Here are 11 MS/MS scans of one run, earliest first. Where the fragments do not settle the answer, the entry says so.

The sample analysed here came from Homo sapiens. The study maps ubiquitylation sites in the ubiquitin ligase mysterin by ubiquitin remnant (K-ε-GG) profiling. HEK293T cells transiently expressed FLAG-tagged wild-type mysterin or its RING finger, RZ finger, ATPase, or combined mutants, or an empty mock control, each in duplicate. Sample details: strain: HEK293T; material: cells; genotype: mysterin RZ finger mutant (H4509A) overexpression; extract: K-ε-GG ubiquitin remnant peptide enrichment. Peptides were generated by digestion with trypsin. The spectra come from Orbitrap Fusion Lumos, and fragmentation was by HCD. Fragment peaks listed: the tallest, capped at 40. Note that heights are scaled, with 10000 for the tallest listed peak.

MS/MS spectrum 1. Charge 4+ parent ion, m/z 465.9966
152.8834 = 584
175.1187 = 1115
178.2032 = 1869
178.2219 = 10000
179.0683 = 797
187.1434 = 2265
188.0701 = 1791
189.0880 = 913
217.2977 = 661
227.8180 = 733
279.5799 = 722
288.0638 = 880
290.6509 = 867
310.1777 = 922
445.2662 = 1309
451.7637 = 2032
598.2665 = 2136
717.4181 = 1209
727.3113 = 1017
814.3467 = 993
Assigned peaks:
y2 +YK: 310.18
y4 +C[Carbamidomethyl]Q: 598.27
y5 +E: 727.31
y6 +S: 814.35
b4++: 290.65
Candidate: K[GG]AHELKLLSEC[Carbamidomethyl]QYK, 45%; alternatively KAHELK[GG]LLSEC[Carbamidomethyl]QYK, 40%
The peaks do not settle the modification site.

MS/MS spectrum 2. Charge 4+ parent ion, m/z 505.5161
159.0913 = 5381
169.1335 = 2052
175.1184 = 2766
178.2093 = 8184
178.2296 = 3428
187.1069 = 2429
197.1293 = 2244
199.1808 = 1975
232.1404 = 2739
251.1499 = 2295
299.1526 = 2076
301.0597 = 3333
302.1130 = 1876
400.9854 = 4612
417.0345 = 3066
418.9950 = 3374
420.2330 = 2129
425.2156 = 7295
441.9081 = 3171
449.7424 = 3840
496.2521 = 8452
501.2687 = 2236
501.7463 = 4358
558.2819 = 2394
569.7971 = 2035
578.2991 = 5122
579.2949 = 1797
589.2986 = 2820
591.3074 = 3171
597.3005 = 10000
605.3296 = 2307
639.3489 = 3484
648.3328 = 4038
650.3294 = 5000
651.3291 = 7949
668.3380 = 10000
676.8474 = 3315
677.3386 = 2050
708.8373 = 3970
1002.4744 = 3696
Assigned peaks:
y1 +R: 175.12
y3 +SY: 425.22
y4 +A: 496.25
y5 +T: 597.30
y5++: 299.15
y6 +A: 668.34
b10++: 578.30
y5-H2O: 579.29
y6-H2O: 650.33
Candidate: GIGK[GG]DHAKFSPVATASYR, 55%; alternatively GIGKDHAK[GG]FSPVATASYR, 35%
The peaks do not settle the modification site.

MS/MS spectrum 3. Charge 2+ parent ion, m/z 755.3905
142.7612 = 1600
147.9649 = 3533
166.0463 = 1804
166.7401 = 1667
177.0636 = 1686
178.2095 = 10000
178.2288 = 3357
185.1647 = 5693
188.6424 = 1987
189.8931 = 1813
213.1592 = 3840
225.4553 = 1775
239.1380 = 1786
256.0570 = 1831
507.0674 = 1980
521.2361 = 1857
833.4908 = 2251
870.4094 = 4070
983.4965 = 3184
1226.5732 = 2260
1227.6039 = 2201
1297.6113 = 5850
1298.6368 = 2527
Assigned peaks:
y6: 870.41
y7 +L: 983.50
y9 +DQ: 1226.57
y10 +A: 1297.61
b2 +IV: 213.16
a2: 185.16
Candidate: IVADQLC[Carbamidomethyl]AK[GG]YSK, 60%; alternatively IVADQLC[Carbamidomethyl]AKYSK[GG], 25%
The peaks do not settle the modification site.

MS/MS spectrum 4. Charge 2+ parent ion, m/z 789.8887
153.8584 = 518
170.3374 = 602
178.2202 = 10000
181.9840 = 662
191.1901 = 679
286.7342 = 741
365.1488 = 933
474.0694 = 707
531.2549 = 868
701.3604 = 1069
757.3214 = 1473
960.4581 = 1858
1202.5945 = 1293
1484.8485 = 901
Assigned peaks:
y5: 531.25
y7 +GL: 701.36
y9 +C[Carbamidomethyl]V: 960.46
y10 +K[GG]: 1202.59
Candidate: YNVK[GG]C[Carbamidomethyl]VGLSPDGR, 90%
Formula: C66H107N21O22S; Calculated monoisotopic mass: 1577.7620 Da; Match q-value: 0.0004; Residues whose order the peaks leave open: Y1-V3, C5-V6, G7-L8, S9-R13

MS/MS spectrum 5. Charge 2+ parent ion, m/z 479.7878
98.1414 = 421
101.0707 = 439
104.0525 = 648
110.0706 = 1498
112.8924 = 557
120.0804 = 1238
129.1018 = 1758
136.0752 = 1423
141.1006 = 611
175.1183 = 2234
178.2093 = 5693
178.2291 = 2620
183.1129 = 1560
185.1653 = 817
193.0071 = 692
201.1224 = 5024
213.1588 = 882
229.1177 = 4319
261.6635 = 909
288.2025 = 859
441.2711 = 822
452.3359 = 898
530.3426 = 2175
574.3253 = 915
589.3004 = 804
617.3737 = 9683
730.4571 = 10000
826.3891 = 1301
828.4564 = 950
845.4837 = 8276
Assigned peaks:
y1 +R: 175.12
y2 +L: 288.20
y3 +K[GG]: 530.34
y4 +S: 617.37
y5 +L: 730.46
y6 +D: 845.48
b2 +LD: 229.12
y6-NH3: 828.46
a2: 201.12
Candidate: LDLSK[GG]LR, 99%
Formula: C41H75N13O13; Calculated monoisotopic mass: 957.5607 Da; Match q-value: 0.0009; Residues whose order the peaks leave open: none

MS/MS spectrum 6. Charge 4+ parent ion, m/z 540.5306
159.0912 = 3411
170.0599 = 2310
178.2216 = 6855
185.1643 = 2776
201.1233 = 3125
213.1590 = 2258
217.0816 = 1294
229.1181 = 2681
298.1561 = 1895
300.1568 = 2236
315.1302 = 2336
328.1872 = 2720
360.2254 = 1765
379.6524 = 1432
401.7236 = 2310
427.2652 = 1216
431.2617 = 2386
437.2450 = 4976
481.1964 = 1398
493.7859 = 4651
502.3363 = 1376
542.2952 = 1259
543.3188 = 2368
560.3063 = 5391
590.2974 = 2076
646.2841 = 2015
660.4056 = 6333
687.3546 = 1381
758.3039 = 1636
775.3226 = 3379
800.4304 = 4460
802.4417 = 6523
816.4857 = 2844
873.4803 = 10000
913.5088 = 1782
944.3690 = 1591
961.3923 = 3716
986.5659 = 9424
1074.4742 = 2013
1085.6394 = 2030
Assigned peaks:
y3 +NVK: 360.23
y4 +A: 431.26
y5 +E: 560.31
y6 +K[GG]: 802.44
y6++: 401.72
y7 +A: 873.48
y7++: 437.25
y8 +L: 986.57
y8++: 493.79
y9 +V: 1085.64
y9++: 543.32
b5: 646.28
b6 +E: 775.32
b8 +AD: 961.39
b8++: 481.20
b9 +L: 1074.47
y5-H2O: 542.30
b2-NH3: 298.16
b5-NH3++: 315.13
b6-NH3: 758.30
b6-NH3++: 379.65
b8-NH3: 944.37
int(LV-CO): 185.16
int(DL-CO): 201.12
int(LV): 213.16
int(DT): 217.08
int(DL): 229.12
int(ADL): 300.16
int(DLV): 328.19
int(LAK[GG]): 427.27
immonium W: 159.09
Candidate: WKDTDEADLVLAK[GG]EANVK, 99%
Formula: C94H151N25O33; Calculated monoisotopic mass: 2158.0906 Da; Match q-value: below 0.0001; Residues whose order the peaks leave open: W1-D5, A7-D8, N16-K18

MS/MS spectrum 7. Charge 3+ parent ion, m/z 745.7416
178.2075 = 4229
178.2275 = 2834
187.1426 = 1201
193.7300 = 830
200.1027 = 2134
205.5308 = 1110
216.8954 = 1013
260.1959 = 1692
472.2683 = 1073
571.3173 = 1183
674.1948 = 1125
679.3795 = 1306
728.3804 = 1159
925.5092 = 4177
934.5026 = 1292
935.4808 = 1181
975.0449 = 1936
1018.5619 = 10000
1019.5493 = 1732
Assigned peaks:
y2 +LK: 260.20
y15++: 925.51
y16++ +V: 975.04
y17++ +S: 1018.56
y17+++: 679.38
b2 +AQ: 200.10
Candidate: AQSVSQINHK[GG]LEAQLVDLK, 55%

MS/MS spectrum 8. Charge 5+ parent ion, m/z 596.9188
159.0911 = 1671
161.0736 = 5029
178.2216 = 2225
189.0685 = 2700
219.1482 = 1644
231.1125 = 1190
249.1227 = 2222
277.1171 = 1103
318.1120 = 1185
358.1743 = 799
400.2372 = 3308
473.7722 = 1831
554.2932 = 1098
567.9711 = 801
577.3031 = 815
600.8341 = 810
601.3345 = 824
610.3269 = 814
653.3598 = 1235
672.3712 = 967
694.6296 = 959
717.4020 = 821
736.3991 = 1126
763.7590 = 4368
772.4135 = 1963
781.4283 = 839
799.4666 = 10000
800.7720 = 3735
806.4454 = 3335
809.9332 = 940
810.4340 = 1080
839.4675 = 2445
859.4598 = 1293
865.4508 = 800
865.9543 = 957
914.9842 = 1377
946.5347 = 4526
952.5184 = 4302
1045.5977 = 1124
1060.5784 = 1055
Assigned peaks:
y6: 799.47
y6++: 400.24
y7 +F: 946.53
y7++: 473.77
y8 +V: 1045.60
y15++: 952.52
y19+++: 763.76
y20+++ +Q: 806.45
y21+++ +V: 839.47
b2 +GM: 189.07
b3 +E: 318.11
a2: 161.07
int(EF-CO): 249.12
int(EF): 277.12
int(K[GG]D): 358.17
int(PK[GG]DV): 554.29
int(PK[GG]DVV): 653.36
immonium W: 159.09
Candidate: GMEFVQGLSKPGRPHQWVFPK[GG]DVVK, 50%; alternatively GMEFVQGLSKPGRPHQWVFPKDVVK[GG], 40%
The peaks do not settle the modification site.

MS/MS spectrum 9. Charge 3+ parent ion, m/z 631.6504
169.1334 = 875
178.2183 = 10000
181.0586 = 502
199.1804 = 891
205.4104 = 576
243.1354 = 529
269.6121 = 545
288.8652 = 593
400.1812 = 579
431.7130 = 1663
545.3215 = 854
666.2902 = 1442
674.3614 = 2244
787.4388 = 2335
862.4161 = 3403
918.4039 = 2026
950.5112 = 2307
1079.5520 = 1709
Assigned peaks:
y3 +K[GG]QR: 545.32
y4 +E: 674.36
y5 +L: 787.44
y6 +Y: 950.51
y7 +E: 1079.55
Candidate: ENEQSLLEYLEK[GG]QR, 90%
Formula: C80H129N23O30; Calculated monoisotopic mass: 1891.9276 Da; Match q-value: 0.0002; Residues whose order the peaks leave open: E1-L7, K12-R14

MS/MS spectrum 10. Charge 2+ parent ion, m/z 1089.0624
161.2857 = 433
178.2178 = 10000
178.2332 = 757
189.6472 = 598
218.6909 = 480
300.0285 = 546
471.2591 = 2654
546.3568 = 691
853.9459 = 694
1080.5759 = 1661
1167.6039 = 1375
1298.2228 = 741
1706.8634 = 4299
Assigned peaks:
y9: 1080.58
y10 +S: 1167.60
y15: 1706.86
y15++: 853.95
b3 +DK[GG]I: 471.26
Candidate: DK[GG]IPEEALSPSYLTVC[Carbamidomethyl]LK, 60%

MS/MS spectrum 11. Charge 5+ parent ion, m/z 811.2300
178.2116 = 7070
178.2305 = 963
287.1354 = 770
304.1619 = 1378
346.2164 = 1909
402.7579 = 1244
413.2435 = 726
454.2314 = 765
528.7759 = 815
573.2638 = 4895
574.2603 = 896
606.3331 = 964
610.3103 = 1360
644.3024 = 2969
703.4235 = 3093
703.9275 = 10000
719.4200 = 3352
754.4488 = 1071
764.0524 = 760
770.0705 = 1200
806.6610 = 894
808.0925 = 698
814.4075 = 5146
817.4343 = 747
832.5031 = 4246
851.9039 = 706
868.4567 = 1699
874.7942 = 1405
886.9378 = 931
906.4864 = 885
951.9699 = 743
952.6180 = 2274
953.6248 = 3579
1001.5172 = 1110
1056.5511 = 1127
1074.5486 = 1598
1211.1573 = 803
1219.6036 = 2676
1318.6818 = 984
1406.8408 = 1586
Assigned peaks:
y2 +ER: 304.16
y5 +PGD: 573.26
y5++: 287.14
y6 +A: 644.30
y8 +GI: 814.41
y9 +K[GG]: 1056.55
y9++: 528.78
y10 +Y: 1219.60
y10++: 610.31
y11 +V: 1318.68
b6: 606.33
b7 +I: 719.42
b8 +L: 832.50
b22+++: 770.07
Candidate: AGLLHNILPSQSTDLHHSVGTELLSLVYK[GG]GIAPGDER, 90%
Formula: C178H287N51O57; Calculated monoisotopic mass: 4051.1127 Da; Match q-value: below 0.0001; Residues whose order the peaks leave open: A1-N6, P9-E22, L23-L26, G30-I31, P33-D35, E36-R37